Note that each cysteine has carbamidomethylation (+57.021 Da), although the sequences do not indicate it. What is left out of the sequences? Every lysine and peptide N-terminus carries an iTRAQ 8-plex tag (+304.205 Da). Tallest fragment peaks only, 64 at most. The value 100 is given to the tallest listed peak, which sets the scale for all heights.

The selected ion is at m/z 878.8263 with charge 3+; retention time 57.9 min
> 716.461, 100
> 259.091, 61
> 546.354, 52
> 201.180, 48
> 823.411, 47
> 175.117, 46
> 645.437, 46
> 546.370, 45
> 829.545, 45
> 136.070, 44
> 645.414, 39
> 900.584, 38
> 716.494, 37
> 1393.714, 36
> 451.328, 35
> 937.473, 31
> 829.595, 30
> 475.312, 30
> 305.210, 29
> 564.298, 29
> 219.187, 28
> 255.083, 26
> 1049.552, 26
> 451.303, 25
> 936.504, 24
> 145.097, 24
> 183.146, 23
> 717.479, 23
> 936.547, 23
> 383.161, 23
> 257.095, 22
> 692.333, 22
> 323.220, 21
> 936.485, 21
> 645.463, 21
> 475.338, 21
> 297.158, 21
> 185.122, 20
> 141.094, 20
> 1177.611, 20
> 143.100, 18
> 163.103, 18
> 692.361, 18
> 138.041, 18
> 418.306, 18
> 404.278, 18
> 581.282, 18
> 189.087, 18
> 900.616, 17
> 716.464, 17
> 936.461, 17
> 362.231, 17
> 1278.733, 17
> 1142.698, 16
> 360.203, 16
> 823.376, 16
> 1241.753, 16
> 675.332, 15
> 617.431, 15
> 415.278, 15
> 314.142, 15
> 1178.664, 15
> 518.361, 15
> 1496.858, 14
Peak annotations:
175.117	y1
305.210	whole tag
360.203	y3
362.231	b1
475.312	b2
518.361	a3
546.354	b3
564.298	y5
617.431	a4
645.414	b4
675.332	y6-NH3
692.361	y6
716.461	b5
823.376	y7
829.545	b6
900.584	b7
936.461	y8
1049.552	y9
1142.698	b9
1177.611	y11
1241.753	b10
1393.714	y13
1496.858	b13-H2O
First choice: GLAVAIAQNVDTGAILMQGFANR
Estimated probability: 0.99
PTMs: only the fixed ones
Theoretical neutral mass: 2633.4266 Da
Precursor error: +11.6 ppm
Intensity explained: 39%
Cleavages seen: 17 of 22
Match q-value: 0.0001
Source protein: Phosphoribosyl-AMP cyclohydrolase domain-containing protein (Ahy_B06g084447, A0A444YRX3)
Residues: 65-87
Species: Arachis hypogaea

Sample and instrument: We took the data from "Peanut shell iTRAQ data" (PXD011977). The sample analysed here came from Arachis hypogaea. Sample details: run type: fraction series; material: shell; extract: high-pH reversed-phase peptide fraction; itraq channels: mixed treatment conditions. Cleavage enzyme: trypsin. The instrument in this experiment was TripleTOF 5600.